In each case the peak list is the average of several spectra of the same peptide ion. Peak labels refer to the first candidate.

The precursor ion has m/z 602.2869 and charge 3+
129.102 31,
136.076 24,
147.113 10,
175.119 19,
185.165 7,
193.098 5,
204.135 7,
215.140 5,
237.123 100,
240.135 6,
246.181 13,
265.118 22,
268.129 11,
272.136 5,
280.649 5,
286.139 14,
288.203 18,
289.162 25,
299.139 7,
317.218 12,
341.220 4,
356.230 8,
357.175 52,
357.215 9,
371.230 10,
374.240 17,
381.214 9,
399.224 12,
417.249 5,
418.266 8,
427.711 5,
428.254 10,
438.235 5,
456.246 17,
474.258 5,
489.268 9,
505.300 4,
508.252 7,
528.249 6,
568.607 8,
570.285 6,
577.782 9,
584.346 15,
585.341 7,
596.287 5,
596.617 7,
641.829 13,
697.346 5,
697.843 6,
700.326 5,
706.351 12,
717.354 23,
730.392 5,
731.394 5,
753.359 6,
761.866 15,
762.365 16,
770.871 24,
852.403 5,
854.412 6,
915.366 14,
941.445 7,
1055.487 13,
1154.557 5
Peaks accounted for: y1 +R = 175.12, y2 +L = 288.20, y3 +E = 417.25, y6 +NGE = 717.35, y7 +H = 854.41, y7^2 = 427.71, y8 +S = 941.45, y9 +N = 1055.49, y9^2 = 528.25, y10 +V = 1154.56, y10^2 = 577.78, y11^2 +K = 641.83, y12^2 +E = 706.35, y13^2 +E = 770.87, y14^2 +Y = 852.40, y14^3 = 568.61, b2 +TY = 265.12, y6-17 = 700.33, y12-18^2 = 697.35, y12-17^2 = 697.84, y13-18^2 = 761.87, y13-17^2 = 762.37, a2 = 237.12, prec-18^3 = 596.29, prec-17^3 = 596.62, int. EKV = 357.22, imm(Y) = 136.08
Leading candidate: TYEEKVNSHNGEELR
Confidence: near certain
Calculated monoisotopic mass: 1803.8388 Da
Matched intensity: 49%
Cleavages seen: 12 of 14
Protein match: Phosphoribosylformylglycinamidine synthase (purL, P15254)
Location: 391-405
Species: Escherichia coli

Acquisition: Sample: Escherichia coli. Fragmentation was done with HCD.